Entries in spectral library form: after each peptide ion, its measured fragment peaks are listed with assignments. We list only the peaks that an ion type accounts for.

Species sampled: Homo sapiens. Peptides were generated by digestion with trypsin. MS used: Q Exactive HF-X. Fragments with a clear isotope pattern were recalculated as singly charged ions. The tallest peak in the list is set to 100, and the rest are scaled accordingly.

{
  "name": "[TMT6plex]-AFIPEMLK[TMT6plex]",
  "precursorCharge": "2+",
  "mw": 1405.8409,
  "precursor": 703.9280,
  "peak_mz": [102.05, 104.05, 120.08, 199.11, 227.10, 230.17, 273.21, 301.21, 358.14, 376.28, 420.28, 448.28, 489.36, 533.37, 561.36, 620.40, 749.44, 787.46, 846.50, 918.49, 959.58, 1106.65, 1406.85],
  "rel_int": [3, 3, 16, 2, 8, 100, 15, 42, 7, 46, 17, 82, 14, 18, 45, 14, 5, 6, 74, 5, 6, 6, 45],
  "label": ["imm E", "imm M", "imm F", "int(PE-CO)", "int(PE)", "whole tag", "a1", "b1", "int(PEM)", "y1", "a2", "b2", "y2", "a3", "b3", "y3", "y4", "b5", "y5", "b6", "y6", "y7", "precursor"]
}
Probability correct: 99%